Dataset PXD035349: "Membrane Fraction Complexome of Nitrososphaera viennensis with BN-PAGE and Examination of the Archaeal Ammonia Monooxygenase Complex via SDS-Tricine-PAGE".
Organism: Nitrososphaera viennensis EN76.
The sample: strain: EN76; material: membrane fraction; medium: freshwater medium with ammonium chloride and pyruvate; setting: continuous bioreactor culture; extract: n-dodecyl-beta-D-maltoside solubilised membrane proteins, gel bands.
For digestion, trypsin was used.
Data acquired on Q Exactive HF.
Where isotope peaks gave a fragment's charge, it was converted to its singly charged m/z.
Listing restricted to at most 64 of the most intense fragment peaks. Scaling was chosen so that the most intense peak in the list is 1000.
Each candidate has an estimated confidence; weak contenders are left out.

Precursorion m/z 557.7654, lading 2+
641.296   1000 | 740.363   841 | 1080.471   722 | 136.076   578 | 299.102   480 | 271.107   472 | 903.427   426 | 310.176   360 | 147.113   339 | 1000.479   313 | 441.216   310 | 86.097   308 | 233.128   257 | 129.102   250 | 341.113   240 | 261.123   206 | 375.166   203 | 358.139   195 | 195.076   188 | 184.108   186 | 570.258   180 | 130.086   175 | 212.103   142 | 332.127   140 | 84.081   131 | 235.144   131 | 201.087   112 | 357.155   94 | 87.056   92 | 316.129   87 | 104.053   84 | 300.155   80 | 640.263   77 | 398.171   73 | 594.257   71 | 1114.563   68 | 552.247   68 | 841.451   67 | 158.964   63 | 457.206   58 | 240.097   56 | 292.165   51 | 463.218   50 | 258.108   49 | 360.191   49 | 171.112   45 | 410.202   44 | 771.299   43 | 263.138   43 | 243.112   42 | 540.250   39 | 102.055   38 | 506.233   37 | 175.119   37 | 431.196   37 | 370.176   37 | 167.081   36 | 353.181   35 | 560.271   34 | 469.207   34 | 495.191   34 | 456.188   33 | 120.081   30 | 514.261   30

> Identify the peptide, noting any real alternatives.
NPYVAEMYK - 0.99

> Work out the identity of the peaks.
147.11: y1 +K
310.18: y2 +Y
441.22: y3 +M
570.26: y4 +E
641.30: y5 +A
740.36: y6 +V
903.43: y7 +Y
1000.48: y8 +P
212.10: b2 +NP
375.17: b3 +Y
129.10: y1-18
130.09: y1-17
292.17: y2-18
552.25: y4-18
195.08: b2-17
357.16: b3-18
358.14: b3-17
457.21: b4-17
87.06: a1
184.11: a2
171.11: int. VA
201.09: int. AE
233.13: int. PY-28
235.14: int. YV-28
261.12: int. PY
263.14: int. YV
300.16: int. VAE
332.13: int. AEM
360.19: int. PYV
431.20: int. VAEM
463.22: int. YVAE
495.19: int. AEMY
560.27: int. PYVAE
84.08: immonium K-17
102.06: immonium E
104.05: immonium M
136.08: immonium Y

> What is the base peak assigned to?
The m/z 641.296 peak is y5, meaning the last 5 residues (AEMYK), charge 1+.

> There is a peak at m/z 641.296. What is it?
Identity of m/z 641.296: y5 - the last 5 residues (AEMYK), charge 1+.

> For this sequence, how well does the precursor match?
Theoretical m/z = 557.7655, thus error = -0.2 ppm.

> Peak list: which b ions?
b2 and b3.